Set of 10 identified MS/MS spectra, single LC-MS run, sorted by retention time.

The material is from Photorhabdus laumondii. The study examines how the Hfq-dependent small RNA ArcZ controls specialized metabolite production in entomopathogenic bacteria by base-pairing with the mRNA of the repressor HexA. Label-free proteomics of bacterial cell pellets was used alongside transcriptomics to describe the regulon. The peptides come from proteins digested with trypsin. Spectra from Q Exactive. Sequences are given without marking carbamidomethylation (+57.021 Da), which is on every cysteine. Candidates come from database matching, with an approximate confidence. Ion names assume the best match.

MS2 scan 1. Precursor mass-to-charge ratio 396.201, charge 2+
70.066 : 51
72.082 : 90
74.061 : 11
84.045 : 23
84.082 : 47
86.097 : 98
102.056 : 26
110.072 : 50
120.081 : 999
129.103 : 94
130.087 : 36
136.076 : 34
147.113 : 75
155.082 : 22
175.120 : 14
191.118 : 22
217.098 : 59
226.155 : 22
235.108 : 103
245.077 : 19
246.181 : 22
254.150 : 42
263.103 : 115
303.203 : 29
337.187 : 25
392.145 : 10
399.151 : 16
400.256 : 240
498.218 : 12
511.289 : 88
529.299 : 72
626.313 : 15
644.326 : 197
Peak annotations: 147.113 is y1 +K, 246.181 is y2 +V, 303.203 is y3 +G, 400.256 is y4 +P, 529.299 is y5 +E, 644.326 is y6 +D, 263.103 is b2 +FD, 392.145 is b3 +E, 129.103 is y1-H2O, 130.087 is y1-NH3, 511.289 is y5-H2O, 626.313 is y6-H2O, 235.108 is a2, 155.082 is int PG, 245.077 is int DE, 254.150 is int PGV, 399.151 is int DEPG, 70.066 is imm. P, 72.082 is imm. V, 84.045 is imm. E-H2O, 84.082 is imm. K-NH3, 102.056 is imm. E, 120.081 is imm. F
Proposed peptides:
1. FDEPGVK (0.99)
Chemical formula: C36H54N8O12
Calculated mass: 790.3861 Da
Precursor neutral mass: 790.387 Da

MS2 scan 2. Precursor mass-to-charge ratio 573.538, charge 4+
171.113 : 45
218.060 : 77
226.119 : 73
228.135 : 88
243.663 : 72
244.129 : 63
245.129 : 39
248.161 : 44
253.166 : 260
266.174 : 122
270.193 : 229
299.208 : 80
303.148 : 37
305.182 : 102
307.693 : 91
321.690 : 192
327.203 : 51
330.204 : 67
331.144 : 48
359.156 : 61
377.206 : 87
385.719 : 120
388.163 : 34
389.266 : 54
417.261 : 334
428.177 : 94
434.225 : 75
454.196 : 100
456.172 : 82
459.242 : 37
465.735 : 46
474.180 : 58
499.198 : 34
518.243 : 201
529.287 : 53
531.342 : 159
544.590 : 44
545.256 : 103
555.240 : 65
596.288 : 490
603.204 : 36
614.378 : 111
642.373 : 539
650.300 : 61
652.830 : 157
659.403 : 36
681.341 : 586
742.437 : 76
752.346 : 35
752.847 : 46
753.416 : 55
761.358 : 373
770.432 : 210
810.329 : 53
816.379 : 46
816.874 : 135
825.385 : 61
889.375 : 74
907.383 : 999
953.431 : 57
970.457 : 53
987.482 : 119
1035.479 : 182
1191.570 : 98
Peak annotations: 248.161 is y2 +TK, 305.182 is y3 +G, 434.225 is y4 +E, 650.300 is y6 +SE, 810.329 is y7 +C, 907.383 is y8 +P, 454.196 is y8++, 1035.479 is y9 +K, 518.243 is y9++, 1191.570 is y11 +GV, 596.288 is y11++, 652.830 is y12++ +I, 681.341 is y13++ +G, 761.358 is y14++ +C, 825.385 is y15++ +Q, 270.193 is b2 +IR, 417.261 is b3 +F, 642.373 is b5 +PQ, 321.690 is b5++, 770.432 is b6 +Q, 385.719 is b6++, 465.735 is b7++ +C, 987.482 is b8 +G, 545.256 is y5-H2O, 889.375 is y8-H2O, 752.346 is y14-H2O++, 752.847 is y14-NH3++, 816.379 is y15-H2O++, 816.874 is y15-NH3++, 253.166 is b2-NH3, 377.206 is b6-NH3++, 970.457 is b8-NH3, 389.266 is a3, 614.378 is a5, 742.437 is a6, 171.113 is int GI, 218.060 is int CG, 226.119 is int PQ, 228.135 is int GIG, 245.129 is int FP, 327.203 is int GIGV, 331.144 is int CGI, 388.163 is int CGIG, 474.180 is int QQCG, 529.287 is int RFPQ, 603.204 is int PCSEE
Proposed peptides:
1. IRFPQQCGIGVKPCSEEGTK (0.99)
Chemical formula: C97H159N29O31S2
Calculated mass: 2290.1198 Da
Precursor neutral mass: 2290.123 Da

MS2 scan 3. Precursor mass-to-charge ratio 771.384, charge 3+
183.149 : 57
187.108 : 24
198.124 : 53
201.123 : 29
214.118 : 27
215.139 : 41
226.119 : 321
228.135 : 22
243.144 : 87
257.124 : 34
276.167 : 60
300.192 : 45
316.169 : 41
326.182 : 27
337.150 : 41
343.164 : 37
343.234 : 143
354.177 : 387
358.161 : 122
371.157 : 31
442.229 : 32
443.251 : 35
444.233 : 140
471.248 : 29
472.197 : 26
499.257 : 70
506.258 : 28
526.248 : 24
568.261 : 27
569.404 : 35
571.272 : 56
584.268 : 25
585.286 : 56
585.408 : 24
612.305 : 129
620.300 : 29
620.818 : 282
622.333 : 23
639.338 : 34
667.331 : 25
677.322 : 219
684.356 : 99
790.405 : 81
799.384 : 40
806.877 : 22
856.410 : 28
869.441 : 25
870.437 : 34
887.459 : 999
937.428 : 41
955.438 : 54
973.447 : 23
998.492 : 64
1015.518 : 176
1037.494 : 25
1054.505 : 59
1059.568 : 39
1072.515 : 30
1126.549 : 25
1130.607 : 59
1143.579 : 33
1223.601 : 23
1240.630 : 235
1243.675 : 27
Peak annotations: 276.167 is y2 +TR, 506.258 is y4 +TE, 620.300 is y5 +N, 677.322 is y6 +G, 790.405 is y7 +I, 887.459 is y8 +P, 444.233 is y8++, 1015.518 is y9 +Q, 1143.579 is y10 +Q, 1240.630 is y11 +P, 620.818 is y11++, 358.161 is b3 +IED, 471.248 is b4 +I, 585.286 is b5 +N, 684.356 is b6 +V, 799.384 is b7 +D, 973.447 is b9 +SS, 1072.515 is b10 +V, 869.441 is y8-H2O, 870.437 is y8-NH3, 998.492 is y9-NH3, 499.257 is y9-H2O++, 1126.549 is y10-NH3, 1223.601 is y11-NH3, 612.305 is y11-NH3++, 568.261 is b5-NH3, 667.331 is b6-NH3, 955.438 is b9-H2O, 1054.505 is b10-H2O, 215.139 is a2, 443.251 is a4, 198.124 is int PQ-CO, 214.118 is int NV, 226.119 is int PQ, 228.135 is int IN, 257.124 is int QQ, 343.164 is int DIN, 354.177 is int PQQ, 442.229 is int DINV, 472.197 is int EDIN
Proposed peptides:
1. IEDINVDSSVPQQPIGNTETR (0.99)
Chemical formula: C96H158N28O38
Calculated mass: 2311.1292 Da
Precursor neutral mass: 2311.130 Da
Likely co-fragmented peptide: SVLIAGGIEAEKLDK (2+), giving 187.108 is b2, 300.192 is b3, 1059.568 is y10, 1130.607 is y11, 1243.675 is y12

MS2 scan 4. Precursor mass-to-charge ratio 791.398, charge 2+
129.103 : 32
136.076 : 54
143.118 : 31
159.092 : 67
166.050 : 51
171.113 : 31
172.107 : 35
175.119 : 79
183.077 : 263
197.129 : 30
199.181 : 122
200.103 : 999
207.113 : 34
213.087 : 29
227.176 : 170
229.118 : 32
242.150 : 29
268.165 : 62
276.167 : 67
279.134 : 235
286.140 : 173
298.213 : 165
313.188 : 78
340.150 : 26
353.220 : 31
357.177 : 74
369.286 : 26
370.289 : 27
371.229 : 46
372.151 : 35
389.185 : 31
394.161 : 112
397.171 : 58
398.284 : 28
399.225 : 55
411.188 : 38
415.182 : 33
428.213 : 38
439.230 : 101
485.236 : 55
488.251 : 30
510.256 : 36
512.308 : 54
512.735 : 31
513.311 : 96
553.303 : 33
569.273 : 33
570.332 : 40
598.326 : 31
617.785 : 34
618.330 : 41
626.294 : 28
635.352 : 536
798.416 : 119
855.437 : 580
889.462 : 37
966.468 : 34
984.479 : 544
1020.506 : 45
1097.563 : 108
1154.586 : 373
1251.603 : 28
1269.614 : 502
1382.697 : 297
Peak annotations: 175.119 is y1 +R, 276.167 is y2 +T, 439.230 is y3 +Y, 635.352 is y5 +PV, 798.416 is y6 +Y, 855.437 is y7 +G, 984.479 is y8 +E, 1097.563 is y9 +L, 1154.586 is y10 +G, 1269.614 is y11 +D, 1382.697 is y12 +I, 200.103 is b2 +AQ, 313.188 is b3 +I, 428.213 is b4 +D, 485.236 is b5 +G, 598.326 is b6 +L, 618.330 is y5-NH3, 966.468 is y8-H2O, 1251.603 is y11-H2O, 183.077 is b2-NH3, 411.188 is b4-NH3, 172.107 is a2, 570.332 is a6, 143.118 is int GL-CO, 171.113 is int GL, 197.129 is int PV, 229.118 is int ID, 242.150 is int QI, 286.140 is int IDG, 357.177 is int QID, 399.225 is int IDGL, 415.182 is int DGLE, 136.076 is imm. Y
Proposed peptides:
1. AQIDGLEGYPVYTR (0.99)
Chemical formula: C71H108N18O23
Calculated mass: 1580.7835 Da
Precursor neutral mass: 1580.781 Da

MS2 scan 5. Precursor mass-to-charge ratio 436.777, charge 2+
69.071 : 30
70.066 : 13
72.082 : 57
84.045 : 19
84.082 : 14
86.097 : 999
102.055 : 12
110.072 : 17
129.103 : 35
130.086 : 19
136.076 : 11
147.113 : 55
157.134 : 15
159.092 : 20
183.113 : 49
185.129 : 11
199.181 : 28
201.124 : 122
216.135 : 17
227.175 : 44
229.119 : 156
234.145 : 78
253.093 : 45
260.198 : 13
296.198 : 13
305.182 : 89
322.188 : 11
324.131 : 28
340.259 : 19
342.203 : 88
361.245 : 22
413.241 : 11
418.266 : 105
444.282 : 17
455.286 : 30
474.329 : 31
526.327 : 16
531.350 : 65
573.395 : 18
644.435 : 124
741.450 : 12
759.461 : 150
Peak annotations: 147.113 is y1 +K, 234.145 is y2 +S, 305.182 is y3 +A, 418.266 is y4 +L, 531.350 is y5 +L, 644.435 is y6 +L, 759.461 is y7 +D, 229.119 is b2 +ID, 342.203 is b3 +L, 455.286 is b4 +L, 129.103 is y1-H2O, 130.086 is y1-NH3, 216.135 is y2-H2O, 741.450 is y7-H2O, 201.124 is a2, 157.134 is int LA-CO, 185.129 is int LA, 199.181 is int LL-CO, 227.175 is int LL, 340.259 is int LLL, 84.082 is imm. K-NH3, 86.097 is imm. L/I
Proposed peptides:
1. IDLLLASK (0.90)
Chemical formula: C40H73N9O12
Calculated mass: 871.5379 Da
Precursor neutral mass: 871.539 Da

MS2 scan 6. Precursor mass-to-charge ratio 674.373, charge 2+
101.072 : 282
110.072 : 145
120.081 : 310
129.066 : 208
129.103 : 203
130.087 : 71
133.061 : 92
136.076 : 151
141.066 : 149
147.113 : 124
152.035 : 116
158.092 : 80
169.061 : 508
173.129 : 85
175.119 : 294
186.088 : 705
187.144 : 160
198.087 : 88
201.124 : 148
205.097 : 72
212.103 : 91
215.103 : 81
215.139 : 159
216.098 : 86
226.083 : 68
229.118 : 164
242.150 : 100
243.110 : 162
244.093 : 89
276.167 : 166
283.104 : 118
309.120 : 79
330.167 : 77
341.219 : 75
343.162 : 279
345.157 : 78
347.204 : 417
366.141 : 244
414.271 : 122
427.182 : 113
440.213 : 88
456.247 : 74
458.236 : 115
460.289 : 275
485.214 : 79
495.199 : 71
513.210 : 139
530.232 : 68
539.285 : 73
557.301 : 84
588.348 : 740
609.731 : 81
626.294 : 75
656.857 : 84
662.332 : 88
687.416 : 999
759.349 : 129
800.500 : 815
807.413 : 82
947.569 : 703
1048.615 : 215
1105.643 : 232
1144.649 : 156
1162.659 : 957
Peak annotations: 175.119 is y1 +R, 276.167 is y2 +T, 347.204 is y3 +A, 460.289 is y4 +I, 588.348 is y5 +Q, 687.416 is y6 +V, 800.500 is y7 +L, 947.569 is y8 +F, 1048.615 is y9 +T, 1105.643 is y10 +G, 1162.659 is y11 +G, 186.088 is b2 +GQ, 243.110 is b3 +G, 1144.649 is y11-H2O, 169.061 is b2-NH3, 226.083 is b3-NH3, 283.104 is b4-NH3, 530.232 is b6-H2O, 158.092 is a2, 198.087 is int GGT-H2O, 216.098 is int GGT, 242.150 is int QI, 341.219 is int LVQ, 101.072 is imm. Q, 120.081 is imm. F
Proposed peptides:
1. GQGGTFLVQIATR (0.99)
Chemical formula: C59H98N18O18
Calculated mass: 1346.7306 Da
Precursor neutral mass: 1346.731 Da

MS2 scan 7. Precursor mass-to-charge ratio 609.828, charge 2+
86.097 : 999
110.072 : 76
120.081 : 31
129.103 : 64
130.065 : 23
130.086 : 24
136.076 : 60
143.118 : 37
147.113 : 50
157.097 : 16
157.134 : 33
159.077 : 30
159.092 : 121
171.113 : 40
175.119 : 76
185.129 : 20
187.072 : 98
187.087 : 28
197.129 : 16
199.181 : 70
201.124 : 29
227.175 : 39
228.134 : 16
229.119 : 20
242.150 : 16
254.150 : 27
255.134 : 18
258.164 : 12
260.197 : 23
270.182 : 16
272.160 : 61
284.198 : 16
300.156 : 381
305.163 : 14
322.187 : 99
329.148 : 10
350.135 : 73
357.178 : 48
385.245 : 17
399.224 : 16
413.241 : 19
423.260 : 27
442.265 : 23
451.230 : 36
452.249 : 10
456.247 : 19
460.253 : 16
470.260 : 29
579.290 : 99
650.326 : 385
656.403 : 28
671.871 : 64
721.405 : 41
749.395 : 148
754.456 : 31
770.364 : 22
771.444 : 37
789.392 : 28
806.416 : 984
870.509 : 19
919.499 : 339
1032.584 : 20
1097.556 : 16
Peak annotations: 175.119 is y1 +R, 322.187 is y2 +F, 451.230 is y3 +E, 579.290 is y4 +Q, 650.326 is y5 +A, 749.395 is y6 +V, 806.416 is y7 +G, 919.499 is y8 +L, 460.253 is y8++, 1032.584 is y9 +I, 187.072 is b2 +AD, 300.156 is b3 +I, 413.241 is b4 +L, 470.260 is b5 +G, 305.163 is y2-NH3, 789.392 is y7-NH3, 452.249 is b5-H2O, 159.077 is a2, 272.160 is a3, 385.245 is a4, 442.265 is a5, 129.103 is int GV-CO, 143.118 is int LG-CO, 157.097 is int GV, 171.113 is int LG, 199.181 is int IL-CO, 201.124 is int DI-CO, 227.175 is int IL, 228.134 is int GVA, 229.119 is int DI, 270.182 is int LGV, 284.198 is int ILG, 329.148 is int AQE, 399.224 is int DILG, 86.097 is imm. L/I, 120.081 is imm. F
Proposed peptides:
1. ADILGVAQEFR (0.99)
Chemical formula: C54H87N15O17
Calculated mass: 1217.6404 Da
Precursor neutral mass: 1217.641 Da

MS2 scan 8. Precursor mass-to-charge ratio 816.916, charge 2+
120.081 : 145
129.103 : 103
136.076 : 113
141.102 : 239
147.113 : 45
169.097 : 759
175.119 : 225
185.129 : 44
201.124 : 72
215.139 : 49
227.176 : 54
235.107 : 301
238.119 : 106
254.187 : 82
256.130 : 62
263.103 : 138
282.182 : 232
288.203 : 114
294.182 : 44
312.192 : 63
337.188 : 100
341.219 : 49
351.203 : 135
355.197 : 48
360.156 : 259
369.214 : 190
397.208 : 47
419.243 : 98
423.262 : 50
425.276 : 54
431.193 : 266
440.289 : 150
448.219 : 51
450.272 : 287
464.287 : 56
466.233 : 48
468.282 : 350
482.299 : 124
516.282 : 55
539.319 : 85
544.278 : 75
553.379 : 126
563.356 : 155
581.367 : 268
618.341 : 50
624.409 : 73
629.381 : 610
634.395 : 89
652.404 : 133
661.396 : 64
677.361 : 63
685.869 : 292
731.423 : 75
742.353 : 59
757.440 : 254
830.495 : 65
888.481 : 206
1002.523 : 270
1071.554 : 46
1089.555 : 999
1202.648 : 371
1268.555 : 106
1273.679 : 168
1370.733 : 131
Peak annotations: 175.119 is y1 +R, 288.203 is y2 +I, 419.243 is y3 +M, 629.381 is y5 +PL, 757.440 is y6 +Q, 888.481 is y7 +M, 1002.523 is y8 +N, 1089.555 is y9 +S, 1202.648 is y10 +I, 1273.679 is y11 +A, 1370.733 is y12 +P, 685.869 is y12++, 263.103 is b2 +DF, 360.156 is b3 +P, 431.193 is b4 +A, 544.278 is b5 +I, 1071.554 is y9-H2O, 677.361 is y12-NH3++, 235.107 is a2, 516.282 is a5, 141.102 is int PA-CO, 169.097 is int PA, 185.129 is int AI, 201.124 is int IS, 282.182 is int PAI, 369.214 is int PAIS, 120.081 is imm. F
Proposed peptides:
1. DFPAISNMQPLMIR (0.99)
Chemical formula: C72H117N19O20S2
Calculated mass: 1631.8164 Da
Precursor neutral mass: 1631.817 Da

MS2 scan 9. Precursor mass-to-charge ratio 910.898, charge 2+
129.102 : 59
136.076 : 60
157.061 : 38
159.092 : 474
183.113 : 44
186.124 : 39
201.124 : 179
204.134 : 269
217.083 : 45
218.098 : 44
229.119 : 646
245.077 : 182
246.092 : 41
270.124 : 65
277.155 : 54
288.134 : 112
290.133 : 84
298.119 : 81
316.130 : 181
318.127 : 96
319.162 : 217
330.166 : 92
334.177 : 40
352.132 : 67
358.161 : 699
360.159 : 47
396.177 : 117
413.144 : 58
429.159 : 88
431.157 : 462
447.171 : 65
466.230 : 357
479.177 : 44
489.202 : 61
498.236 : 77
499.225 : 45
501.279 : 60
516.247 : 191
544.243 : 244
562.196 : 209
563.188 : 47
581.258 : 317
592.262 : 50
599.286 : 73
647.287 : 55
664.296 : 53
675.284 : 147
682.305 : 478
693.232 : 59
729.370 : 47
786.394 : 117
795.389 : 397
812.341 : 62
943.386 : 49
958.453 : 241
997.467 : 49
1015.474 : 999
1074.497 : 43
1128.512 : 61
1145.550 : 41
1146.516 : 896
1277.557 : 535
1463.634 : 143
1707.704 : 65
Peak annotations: 204.134 is y2 +GK, 319.162 is y3 +D, 466.230 is y4 +F, 581.258 is y5 +D, 682.305 is y6 +T, 795.389 is y7 +L, 958.453 is y8 +Y, 1015.474 is y9 +G, 1146.516 is y10 +M, 1277.557 is y11 +M, 1463.634 is y12 +W, 1707.704 is y14 +DE, 229.119 is b2 +ID, 358.161 is b3 +E, 544.243 is b4 +W, 675.284 is b5 +M, 129.102 is y1-H2O, 186.124 is y2-H2O, 664.296 is y6-H2O, 997.467 is y9-H2O, 1128.512 is y10-H2O, 201.124 is a2, 330.166 is a3, 516.247 is a4, 647.287 is a5, 217.083 is int TD, 245.077 is int DE, 277.155 is int YL, 288.134 is int EW-CO, 290.133 is int WM-CO, 298.119 is int EW-H2O, 316.130 is int EW, 318.127 is int WM, 334.177 is int GYL, 352.132 is int MGY, 413.144 is int DEW-H2O, 429.159 is int EWM-H2O, 431.157 is int DEW, 447.171 is int EWM, 479.177 is int TDFD, 562.196 is int DEWM, 136.076 is imm. Y, 159.092 is imm. W
Proposed peptides:
1. IDEWMMGYLTDFDGK (0.99)
Chemical formula: C82H117N17O26S2
Calculated mass: 1819.7797 Da
Precursor neutral mass: 1819.781 Da

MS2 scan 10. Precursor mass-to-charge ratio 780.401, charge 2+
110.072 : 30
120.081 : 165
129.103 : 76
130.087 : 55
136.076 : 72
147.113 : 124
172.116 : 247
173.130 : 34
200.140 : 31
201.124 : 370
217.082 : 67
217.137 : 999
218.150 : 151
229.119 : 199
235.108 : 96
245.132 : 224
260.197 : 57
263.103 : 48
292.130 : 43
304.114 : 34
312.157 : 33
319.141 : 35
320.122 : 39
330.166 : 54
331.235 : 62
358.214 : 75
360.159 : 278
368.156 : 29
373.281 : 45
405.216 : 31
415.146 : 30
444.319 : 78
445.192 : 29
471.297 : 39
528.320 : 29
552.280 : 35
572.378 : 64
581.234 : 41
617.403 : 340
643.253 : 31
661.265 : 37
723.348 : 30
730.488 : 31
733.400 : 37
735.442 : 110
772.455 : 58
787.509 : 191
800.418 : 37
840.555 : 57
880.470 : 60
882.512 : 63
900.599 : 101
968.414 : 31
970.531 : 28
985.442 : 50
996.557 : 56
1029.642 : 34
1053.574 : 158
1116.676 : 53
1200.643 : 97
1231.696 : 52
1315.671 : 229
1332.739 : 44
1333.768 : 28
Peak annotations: 147.113 is y1 +K, 218.150 is y2 +A, 331.235 is y3 +I, 444.319 is y4 +L, 572.378 is y5 +Q, 735.442 is y6 +Y, 882.512 is y7 +F, 996.557 is y8 +N, 1053.574 is y9 +G, 1200.643 is y10 +F, 1315.671 is y11 +D, 245.132 is b2 +MI, 360.159 is b3 +D, 129.103 is y1-H2O, 130.087 is y1-NH3, 200.140 is y2-H2O, 201.124 is y2-NH3, 661.265 is b6-NH3, 217.137 is a2, 235.108 is int DF-CO, 263.103 is int DF, 292.130 is int YQ, 319.141 is int FGN, 320.122 is int DFG, 405.216 is int YQL, 552.280 is int FYQL, 120.081 is imm. F, 136.076 is imm. Y
Proposed peptides:
1. MIDFGNFYQLIAK (0.99)
Chemical formula: C74H110N16O19S
Calculated mass: 1558.7854 Da
Precursor neutral mass: 1558.787 Da
Likely co-fragmented peptide: DITDSELGIPFLLK (2+), giving 229.119 is b2, 260.197 is y2, 330.166 is b3, 373.281 is y3, 445.192 is b4, 617.403 is y5, 730.488 is y6, 787.509 is y7, 900.599 is y8, 1029.642 is y9, 1116.676 is y10, 1231.696 is y11, 1332.739 is y12